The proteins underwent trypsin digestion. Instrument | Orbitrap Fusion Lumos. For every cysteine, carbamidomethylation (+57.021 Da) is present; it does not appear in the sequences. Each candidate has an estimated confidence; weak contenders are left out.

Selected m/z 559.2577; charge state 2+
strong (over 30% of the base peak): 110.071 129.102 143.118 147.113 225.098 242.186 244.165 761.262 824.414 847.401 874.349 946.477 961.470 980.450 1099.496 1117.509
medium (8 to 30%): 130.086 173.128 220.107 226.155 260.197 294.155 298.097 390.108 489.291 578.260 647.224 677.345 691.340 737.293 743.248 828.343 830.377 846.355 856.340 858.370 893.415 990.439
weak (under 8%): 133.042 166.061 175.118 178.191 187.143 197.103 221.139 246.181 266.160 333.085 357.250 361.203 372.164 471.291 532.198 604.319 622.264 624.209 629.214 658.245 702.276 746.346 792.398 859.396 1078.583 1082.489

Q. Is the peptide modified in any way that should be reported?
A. Nope.

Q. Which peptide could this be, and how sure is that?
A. HSFCDNLPK
Conf.: 99%

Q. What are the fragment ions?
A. 110.071 = H immonium; 129.102 = y1-H2O; 130.086 = y1-NH3; 133.042 = C(cam) immonium; 147.113 = y1; 197.103 = a2; 225.098 = b2; 226.155 = y2-H2O; 244.165 = y2; 357.250 = y3; 372.164 = b3; 390.108 = CDN internal; 471.291 = y4; 532.198 = b4; 629.214 = b5-H2O; 647.224 = b5; 743.248 = b6-H2O; 746.346 = y6; 761.262 = b6; 846.355 = a7; 856.340 = b7-H2O; 874.349 = b7; 893.415 = y7; 980.450 = y8; 1117.509 = parent

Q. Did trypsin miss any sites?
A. No, none.

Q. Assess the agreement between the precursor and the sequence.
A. The calculated value is m/z 559.2584, and the resulting error is -1.2 ppm.